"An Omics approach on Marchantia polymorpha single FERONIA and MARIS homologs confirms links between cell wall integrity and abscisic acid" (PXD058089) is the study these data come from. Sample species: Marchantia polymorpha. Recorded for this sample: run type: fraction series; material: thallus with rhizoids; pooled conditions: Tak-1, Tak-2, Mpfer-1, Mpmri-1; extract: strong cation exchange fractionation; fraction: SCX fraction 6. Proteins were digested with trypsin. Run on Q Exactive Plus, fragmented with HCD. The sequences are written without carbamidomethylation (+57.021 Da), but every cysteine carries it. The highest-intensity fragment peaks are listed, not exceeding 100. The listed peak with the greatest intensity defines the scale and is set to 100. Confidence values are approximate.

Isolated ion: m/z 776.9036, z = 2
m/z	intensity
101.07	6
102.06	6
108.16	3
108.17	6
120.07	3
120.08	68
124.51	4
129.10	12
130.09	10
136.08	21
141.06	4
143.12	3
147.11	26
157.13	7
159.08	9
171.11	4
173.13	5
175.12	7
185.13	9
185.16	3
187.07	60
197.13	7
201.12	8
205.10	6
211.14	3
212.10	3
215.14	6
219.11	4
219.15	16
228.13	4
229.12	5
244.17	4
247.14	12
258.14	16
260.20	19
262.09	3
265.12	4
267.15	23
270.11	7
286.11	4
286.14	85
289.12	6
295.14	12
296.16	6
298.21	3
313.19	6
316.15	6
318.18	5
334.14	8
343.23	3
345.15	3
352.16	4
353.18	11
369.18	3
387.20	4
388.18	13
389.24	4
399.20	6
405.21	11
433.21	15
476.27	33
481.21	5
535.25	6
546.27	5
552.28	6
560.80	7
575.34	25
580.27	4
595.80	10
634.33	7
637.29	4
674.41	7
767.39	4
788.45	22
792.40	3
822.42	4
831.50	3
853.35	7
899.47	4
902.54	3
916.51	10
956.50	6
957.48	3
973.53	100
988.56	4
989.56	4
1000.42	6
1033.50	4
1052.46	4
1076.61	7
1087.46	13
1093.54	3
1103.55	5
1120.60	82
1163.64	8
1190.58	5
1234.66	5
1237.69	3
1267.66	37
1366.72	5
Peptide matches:
1. GEVFFGQNVVSEIK: 0.99
Modified residues: none | Chemical formula: C71H109N17O22 | Theoretical neutral mass: 1551.7933 Da | Precursor mass error: -0.4 ppm | Backbone bonds with an ion: 11 of 13 | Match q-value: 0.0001 | Protein's organism: Marchantia polymorpha | Precursor neutral mass: 1551.793 Da | Order not fixed by the main ion series: G1-E2, N8-V9
Fragment assignments: 147.11 [y1], 260.20 [y2], 389.24 [y3], 476.27 [y4], 575.34 [y5], 788.45 [y7], 916.51 [y8], 973.53 [y9], 1120.60 [y10], 560.80 [y10²⁺], 1267.66 [y11], 634.33 [y11²⁺], 1366.72 [y12], 187.07 [b2], 286.14 [b3], 433.21 [b4], 580.27 [b5], 637.29 [b6], 129.10 [y1-H2O], 130.09 [y1-NH3], 956.50 [y9-NH3], 159.08 [a2], 258.14 [a3], 405.21 [a4], 552.28 [a5], 201.12 [internal EV-CO], 205.10 [internal FG], 219.15 [internal VF-CO], 229.12 [internal EV], 247.14 [internal VF], 267.15 [internal FF-CO], 295.14 [internal FF], 313.19 [internal NVV], 316.15 [internal VSE], 352.16 [internal FFG], 101.07 [immonium Q], 102.06 [immonium E], 120.08 [immonium F]